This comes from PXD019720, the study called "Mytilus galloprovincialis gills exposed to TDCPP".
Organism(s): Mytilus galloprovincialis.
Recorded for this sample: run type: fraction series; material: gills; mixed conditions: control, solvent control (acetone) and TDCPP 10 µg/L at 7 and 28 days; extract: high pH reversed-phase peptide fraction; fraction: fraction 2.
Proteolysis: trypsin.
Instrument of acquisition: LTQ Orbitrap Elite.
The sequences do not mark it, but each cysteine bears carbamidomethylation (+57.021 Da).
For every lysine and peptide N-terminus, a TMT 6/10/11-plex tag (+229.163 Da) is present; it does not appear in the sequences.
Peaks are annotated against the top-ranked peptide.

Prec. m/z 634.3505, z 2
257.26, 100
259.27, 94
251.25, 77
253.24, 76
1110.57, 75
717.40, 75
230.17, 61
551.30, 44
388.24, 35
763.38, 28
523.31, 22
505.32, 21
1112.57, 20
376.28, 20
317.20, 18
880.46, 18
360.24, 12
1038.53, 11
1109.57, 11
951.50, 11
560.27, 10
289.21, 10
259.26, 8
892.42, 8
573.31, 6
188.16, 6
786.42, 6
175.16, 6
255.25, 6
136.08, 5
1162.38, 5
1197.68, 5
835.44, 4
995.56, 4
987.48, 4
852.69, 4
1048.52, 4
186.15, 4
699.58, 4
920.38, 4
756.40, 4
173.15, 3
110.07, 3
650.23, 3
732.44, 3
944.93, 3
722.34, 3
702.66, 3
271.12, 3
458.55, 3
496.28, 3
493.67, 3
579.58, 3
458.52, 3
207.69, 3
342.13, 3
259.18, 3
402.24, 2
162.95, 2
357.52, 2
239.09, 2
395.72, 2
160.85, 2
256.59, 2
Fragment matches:
| m/z | ion |
|---|---|
| 136.08 | immonium Y |
| 230.17 | whole tag |
| 289.21 | a1 |
| 317.20 | b1 |
| 360.24 | a2 |
| 376.28 | y1 |
| 388.24 | b2 |
| 505.32 | y2 |
| 523.31 | a3 |
| 551.30 | b3 |
| 717.40 | y4 |
| 763.38 | b5 |
| 880.46 | y5 |
| 892.42 | b6 |
| 951.50 | y6 |
Likeliest peptide: SAYPDEK
Posterior probability: 0.90
Modified residues: only the fixed ones; Formula: C51[13C]8H92N10[15N]2O18; Precursor error: +0.2 ppm; Share of listed intensity explained: 38%; Protein: Spectrin beta (MGAL_10B018928, A0A8B6F9T9); Residues whose order the peaks leave open: P4-D5